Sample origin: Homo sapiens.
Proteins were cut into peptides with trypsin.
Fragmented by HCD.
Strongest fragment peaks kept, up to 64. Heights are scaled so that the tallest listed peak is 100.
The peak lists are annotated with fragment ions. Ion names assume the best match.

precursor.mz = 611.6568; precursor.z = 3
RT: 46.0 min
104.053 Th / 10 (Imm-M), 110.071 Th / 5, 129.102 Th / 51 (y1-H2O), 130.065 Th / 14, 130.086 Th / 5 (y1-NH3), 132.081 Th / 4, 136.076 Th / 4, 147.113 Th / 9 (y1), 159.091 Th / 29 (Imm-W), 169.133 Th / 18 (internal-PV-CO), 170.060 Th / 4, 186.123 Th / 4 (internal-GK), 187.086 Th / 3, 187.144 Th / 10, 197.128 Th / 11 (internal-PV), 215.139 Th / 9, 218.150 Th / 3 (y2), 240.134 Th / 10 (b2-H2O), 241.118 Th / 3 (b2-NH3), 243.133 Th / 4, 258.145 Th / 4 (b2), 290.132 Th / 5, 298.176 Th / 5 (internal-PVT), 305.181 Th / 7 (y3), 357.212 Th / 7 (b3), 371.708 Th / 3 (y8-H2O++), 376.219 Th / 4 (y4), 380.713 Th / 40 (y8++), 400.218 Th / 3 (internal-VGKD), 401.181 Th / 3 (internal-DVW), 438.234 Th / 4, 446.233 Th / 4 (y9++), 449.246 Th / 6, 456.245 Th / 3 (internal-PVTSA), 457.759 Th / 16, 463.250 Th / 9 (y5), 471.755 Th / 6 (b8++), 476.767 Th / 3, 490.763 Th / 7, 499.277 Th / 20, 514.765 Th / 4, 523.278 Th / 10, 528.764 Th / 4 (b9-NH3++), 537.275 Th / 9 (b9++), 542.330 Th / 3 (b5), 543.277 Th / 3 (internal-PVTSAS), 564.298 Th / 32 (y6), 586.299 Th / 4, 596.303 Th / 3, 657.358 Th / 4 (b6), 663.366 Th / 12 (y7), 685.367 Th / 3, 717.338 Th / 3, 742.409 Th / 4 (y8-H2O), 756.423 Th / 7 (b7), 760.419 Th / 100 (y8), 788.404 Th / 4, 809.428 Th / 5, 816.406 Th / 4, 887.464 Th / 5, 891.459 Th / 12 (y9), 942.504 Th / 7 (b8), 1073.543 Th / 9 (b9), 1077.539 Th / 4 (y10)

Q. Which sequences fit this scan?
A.
- KEVGKDVWMPVTSASAK | 0.99

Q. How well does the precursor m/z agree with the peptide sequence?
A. We calculate m/z 611.6573, so the error is -0.9 ppm.